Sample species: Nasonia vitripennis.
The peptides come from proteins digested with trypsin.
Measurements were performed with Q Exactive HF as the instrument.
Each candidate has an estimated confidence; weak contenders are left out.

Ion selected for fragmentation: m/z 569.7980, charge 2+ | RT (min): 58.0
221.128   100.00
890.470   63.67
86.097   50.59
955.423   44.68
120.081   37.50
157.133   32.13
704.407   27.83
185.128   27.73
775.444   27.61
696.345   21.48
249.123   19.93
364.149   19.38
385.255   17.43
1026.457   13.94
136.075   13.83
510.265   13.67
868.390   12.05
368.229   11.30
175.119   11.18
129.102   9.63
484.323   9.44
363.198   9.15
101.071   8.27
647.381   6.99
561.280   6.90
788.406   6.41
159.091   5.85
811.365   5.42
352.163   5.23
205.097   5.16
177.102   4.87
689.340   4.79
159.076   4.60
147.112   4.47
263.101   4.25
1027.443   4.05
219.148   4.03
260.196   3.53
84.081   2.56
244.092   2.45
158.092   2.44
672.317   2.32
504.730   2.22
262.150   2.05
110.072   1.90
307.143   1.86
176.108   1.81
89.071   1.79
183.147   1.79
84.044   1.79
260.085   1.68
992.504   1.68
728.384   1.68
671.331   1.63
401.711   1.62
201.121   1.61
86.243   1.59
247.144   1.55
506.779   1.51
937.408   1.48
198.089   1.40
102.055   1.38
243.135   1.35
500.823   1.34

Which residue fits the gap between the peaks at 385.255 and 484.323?
gap=99.068; residue=valine (V); residue mass=99.068

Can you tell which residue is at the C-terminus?
Arginine (R)

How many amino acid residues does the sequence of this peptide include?
10 residues in total.

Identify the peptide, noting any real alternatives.
TFDAGYVPLR 99%

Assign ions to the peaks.
175.119 → y1
385.255 → y3
484.323 → y4
647.381 → y5
704.407 → y6
775.444 → y7
890.470 → y8
249.123 → b2
364.149 → b3
158.092 → y1-NH3
368.229 → y3-NH3
510.265 → y9-H2O++
221.128 → a2
561.280 → prec-NH3++
244.092 → internal-DAG
263.101 → internal-FD
86.097 → imm. L/I
120.081 → imm. F
136.075 → imm. Y
Looks chimeric with: LASGDWFTSR, 2+, precursor 570.28. Ions: b2 185.128, y2 262.150, y3 363.198, y5 696.345, y7 868.390, y8 955.423, y9 1026.457